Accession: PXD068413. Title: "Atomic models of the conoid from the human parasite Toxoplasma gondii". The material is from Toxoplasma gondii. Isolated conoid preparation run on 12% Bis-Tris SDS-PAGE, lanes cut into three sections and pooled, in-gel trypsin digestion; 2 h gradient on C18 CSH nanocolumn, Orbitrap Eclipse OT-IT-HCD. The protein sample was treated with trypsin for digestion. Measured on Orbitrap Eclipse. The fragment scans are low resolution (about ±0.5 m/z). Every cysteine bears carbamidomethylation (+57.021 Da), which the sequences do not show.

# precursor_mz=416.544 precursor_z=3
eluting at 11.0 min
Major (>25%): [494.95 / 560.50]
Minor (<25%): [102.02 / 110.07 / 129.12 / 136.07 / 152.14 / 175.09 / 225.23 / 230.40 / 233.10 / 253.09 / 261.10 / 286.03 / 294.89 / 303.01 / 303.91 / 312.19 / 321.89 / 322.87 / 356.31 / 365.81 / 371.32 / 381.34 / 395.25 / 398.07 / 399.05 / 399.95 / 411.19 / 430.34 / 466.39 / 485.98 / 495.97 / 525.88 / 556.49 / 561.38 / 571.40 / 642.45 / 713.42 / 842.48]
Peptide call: QKMAPSSSAGQR (tentative); else GTSPSSSSRPQR at M+1 (tentative)
The evidence is split between these peptides.
Assignments, taking the likeliest candidate: 560.50 (y11²⁺); 129.12 (b2²⁺); 365.81 (b7²⁺); 230.40 (b4²⁺); 175.09 (y1); 303.01 (y2 or y6²⁺); 842.48 (y9-H2O); 713.42 (b7-NH3); 395.25 (y8²⁺); 371.32 (b3-NH3); 152.14 (y2²⁺)